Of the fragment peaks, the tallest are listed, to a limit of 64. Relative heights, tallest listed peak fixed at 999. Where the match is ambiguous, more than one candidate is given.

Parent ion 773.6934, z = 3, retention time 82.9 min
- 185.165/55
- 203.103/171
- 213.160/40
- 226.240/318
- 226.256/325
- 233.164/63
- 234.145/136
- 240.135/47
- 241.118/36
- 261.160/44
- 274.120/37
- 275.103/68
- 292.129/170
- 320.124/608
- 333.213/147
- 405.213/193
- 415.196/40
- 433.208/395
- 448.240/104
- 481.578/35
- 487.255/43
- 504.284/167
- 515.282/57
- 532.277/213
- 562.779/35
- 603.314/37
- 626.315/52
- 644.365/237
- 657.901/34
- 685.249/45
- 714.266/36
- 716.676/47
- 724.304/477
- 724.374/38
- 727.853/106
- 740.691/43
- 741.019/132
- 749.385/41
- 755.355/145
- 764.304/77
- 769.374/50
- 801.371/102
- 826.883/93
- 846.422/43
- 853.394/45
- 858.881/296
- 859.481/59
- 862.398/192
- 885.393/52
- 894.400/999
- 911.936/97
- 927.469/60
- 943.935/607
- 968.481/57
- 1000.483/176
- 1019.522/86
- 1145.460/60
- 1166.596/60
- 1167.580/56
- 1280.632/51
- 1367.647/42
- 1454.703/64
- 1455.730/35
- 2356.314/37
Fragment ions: internal LV-CO at 185.165, internal LV at 213.160, internal FL-CO at 233.164, y2 at 234.145, internal FL at 261.160, a3 at 292.129, b3 at 320.124, y3 at 333.213, a4 at 405.213, b4-H2O at 415.196, b4 at 433.208, y4 at 448.240, a5 at 504.284, b5 at 532.277, b6 at 603.314, y6 at 644.365, y13++ at 727.853, y14-CH4SO++ at 769.374, y14++ at 801.371, y15-CH4SO++ at 826.883, y15++ at 858.881, y8 at 859.481, y16-CH4SO++ at 862.398, y16-H2O++ at 885.393, y16++ at 894.400, y17-CH4SO++ at 911.936, y17++ at 943.935, y18-CH4SO++ at 968.481, y18++ at 1000.483, y9 at 1019.522, y10 at 1166.596, y11 at 1280.632, y13 at 1454.703
Rank 1: N(deam)GFLVADM(ox)SSNFC(cam)SKPVDVSK [0.95]
Molecular formula: C99H155N25O35S2
Calculated mass: 2318.0559 Da
Precursor error: +1.1 ppm
Matched intensity: 68%
Order not fixed by the main ion series: N1-F3, S14-K15, P16-V17, S20-K21

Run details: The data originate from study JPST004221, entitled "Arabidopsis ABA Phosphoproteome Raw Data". The sample was taken from Arabidopsis thaliana. Experimental condition: strain: Col-0; genotype: wild type; material: root; treatment: abscisic acid (ABA); dose: 50 µM; time: 0 min; extract: phosphopeptide enrichment (HAMMOC). Proteolysis was carried out with trypsin. The instrument in this experiment was Q Exactive; ions were fragmented by HCD.